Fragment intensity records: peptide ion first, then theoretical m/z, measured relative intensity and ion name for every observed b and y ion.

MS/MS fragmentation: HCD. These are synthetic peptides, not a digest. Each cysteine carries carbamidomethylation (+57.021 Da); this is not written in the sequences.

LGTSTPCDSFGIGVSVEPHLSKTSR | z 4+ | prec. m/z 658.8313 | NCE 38
171.11|16 = b2
175.12|12 = y1
262.15|5 = y2
272.16|9 = b3
359.19|1 = b4
363.20|8 = y3
414.23|3 = y11^3
414.74|38 = y7^2
460.24|5 = b5
463.26|81 = y8^2
491.29|8 = y4
527.79|7 = y9^2
577.32|7 = y10^2
578.33|50 = y5
620.84|39 = y11^2
670.37|7 = y12^2
691.41|44 = y6
698.88|32 = y13^2
755.42|4 = y14^2
783.93|5 = y15^2
828.47|18 = y7
832.35|2 = b8
919.38|3 = b9
925.52|100 = y8
1038.51|1 = y19^2
1054.56|21 = y9
1123.47|5 = b11
1153.63|6 = y10
1240.66|13 = y11
1396.75|5 = y13

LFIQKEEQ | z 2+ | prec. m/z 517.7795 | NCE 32
147.08|26 = y1
261.16|87 = b2
387.70|9 = y6^2
461.24|5 = y7^2
533.26|77 = y4
661.32|70 = y5
774.40|100 = y6
888.48|4 = b7
921.47|32 = y7

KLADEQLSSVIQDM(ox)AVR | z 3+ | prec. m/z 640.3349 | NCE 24
175.12|17 = y1
274.19|3 = y2
345.22|6 = y3
368.18|11 = y6^2
399.72|8 = b7^2
424.72|33 = y7^2
443.24|11 = b8^2
486.75|3 = b9^2
492.26|8 = y4
536.29|11 = b10^2
592.83|8 = b11^2
607.29|47 = y5
685.35|25 = b6
735.35|100 = y6
787.89|47 = b14^2
798.44|17 = b7
848.43|78 = y7
885.47|14 = b8
947.50|8 = y8
972.50|31 = b9
1034.53|14 = y9
1071.57|56 = b10
1121.56|8 = y10
1184.65|11 = b11